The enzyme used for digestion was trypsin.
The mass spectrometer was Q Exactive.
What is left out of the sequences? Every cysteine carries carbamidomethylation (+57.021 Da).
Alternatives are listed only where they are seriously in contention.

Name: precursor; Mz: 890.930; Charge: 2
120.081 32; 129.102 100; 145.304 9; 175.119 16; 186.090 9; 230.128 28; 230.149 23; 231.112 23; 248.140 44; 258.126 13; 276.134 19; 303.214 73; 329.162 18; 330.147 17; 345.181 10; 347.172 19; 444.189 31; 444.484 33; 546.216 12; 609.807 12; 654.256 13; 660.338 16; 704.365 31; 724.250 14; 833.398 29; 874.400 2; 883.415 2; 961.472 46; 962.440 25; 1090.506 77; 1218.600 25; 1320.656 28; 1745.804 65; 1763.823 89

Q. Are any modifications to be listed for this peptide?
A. No, there is none to report.

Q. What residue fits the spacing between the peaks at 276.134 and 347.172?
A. For a gap of 71.038, the match is alanine (A), with residue mass 71.037.

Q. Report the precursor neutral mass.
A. Take the m/z, subtract 1.00728, multiply what remains by 2, and you get 1779.845 Da.

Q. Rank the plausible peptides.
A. {"QFADTKEQEAQSDRK": 0.99}

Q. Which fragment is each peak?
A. {"120.08": "immonium F", "129.10": "y1-H2O", "230.15": "TK internal", "248.14": "a2", "258.13": "b2-H2O", "276.13": "b2", "303.21": "y2", "329.16": "b3-H2O", "330.15": "b3-NH3", "347.17": "b3", "444.19": "b4-H2O", "546.22": "b5-NH3", "609.81": "y10²⁺", "660.34": "y11²⁺", "704.37": "y6", "833.40": "y7", "961.47": "y8", "1090.51": "y9", "1218.60": "y10"}

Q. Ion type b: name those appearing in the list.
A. b2 and b3.

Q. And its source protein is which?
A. P83100 family protein (HMPREF9195_00864, A0AA87NV34, Treponema medium), residues 391 to 405.

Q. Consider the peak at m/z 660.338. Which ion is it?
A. m/z 660.338 is assigned as y11²⁺, that is, the last 11 residues (TKEQEAQSDRK), charge 2+.